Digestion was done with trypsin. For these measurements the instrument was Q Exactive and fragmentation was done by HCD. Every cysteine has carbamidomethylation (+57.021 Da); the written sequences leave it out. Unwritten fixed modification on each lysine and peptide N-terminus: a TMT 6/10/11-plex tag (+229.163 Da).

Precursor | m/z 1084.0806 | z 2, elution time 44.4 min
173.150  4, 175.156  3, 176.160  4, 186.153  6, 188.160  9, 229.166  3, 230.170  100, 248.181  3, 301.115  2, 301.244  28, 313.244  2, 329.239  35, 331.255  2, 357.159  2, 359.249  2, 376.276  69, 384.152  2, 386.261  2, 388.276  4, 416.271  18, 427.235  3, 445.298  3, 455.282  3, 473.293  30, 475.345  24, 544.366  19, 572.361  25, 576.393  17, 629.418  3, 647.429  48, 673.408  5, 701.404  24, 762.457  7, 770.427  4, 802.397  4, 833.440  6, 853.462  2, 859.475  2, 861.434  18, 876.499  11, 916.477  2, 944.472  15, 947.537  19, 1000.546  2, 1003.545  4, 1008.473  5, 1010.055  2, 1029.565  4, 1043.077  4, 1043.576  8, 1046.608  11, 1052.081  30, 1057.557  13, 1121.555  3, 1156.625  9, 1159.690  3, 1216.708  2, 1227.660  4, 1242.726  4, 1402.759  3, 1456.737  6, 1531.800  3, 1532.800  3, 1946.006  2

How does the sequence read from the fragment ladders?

In neutral form, the 2+ precursor at m/z 1084.0806 has a mass of 2166.147 Da.

y series, C-terminal residue first, counted from water plus a proton (19.018):
y1 376.276: +357.258 = K(+229.16)
y2 475.345: +99.069 = V
y3 576.393: +101.048 = T
y4 647.429: +71.036 = A
y5 762.457: +115.028 = D
y6 876.499: +114.042 = N
y7 947.537: +71.038 = A
y8 1046.608: +99.071 = V
y9 1159.690: +113.082 = L/I
From the last y ion to the whole peptide (MH+): 1007.46 = residues left unassigned

b-ion ladder, read starting at the N-terminus, from a single proton (1.007):
b1 329.239: +328.232 = V with the terminal +229.16
b2 416.271: +87.032 = S
b3 473.293: +57.022 = G
b4 572.361: +99.068 = V
b5 701.404: +129.043 = E
b6 861.434: +160.030 = C(+57.02)
b7 1008.473: +147.039 = M(+15.99)
b8 1121.555: +113.082 = L/I

Record: peptide VSGVECM(+15.99)IVANDATVK, matched; mass 2166.143 Da, calculated. The steps do not tell L from I, so the letters chosen there are not shown by the ladders.

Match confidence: very high
Fragment assignments: 376.276 = y1; 475.345 = y2; 576.393 = y3; 647.429 = y4; 762.457 = y5; 876.499 = y6; 947.537 = y7; 1046.608 = y8; 1159.690 = y9; 329.239 = b1; 416.271 = b2; 473.293 = b3; 572.361 = b4; 701.404 = b5; 861.434 = b6; 1008.473 = b7; 1121.555 = b8; 359.249 = y1-NH3; 629.418 = y4-H2O; 859.475 = y6-NH3; 1242.726 = y10-CH4SO; 1402.759 = y11-CH4SO; 1531.800 = y12-CH4SO; 455.282 = b3-H2O; 944.472 = b7-CH4SO; 1057.557 = b8-CH4SO; 1156.625 = b9-CH4SO; 1227.660 = b10-CH4SO; 1456.737 = b12-CH4SO; 301.244 = a1; 388.276 = a2; 445.298 = a3; 544.366 = a4; 673.408 = a5; 833.440 = a6; 1052.081 = precursor-CH4SO++; 301.115 = AND internal; 230.170 = tag ion; 1532.800 = y12-CH4SO iso1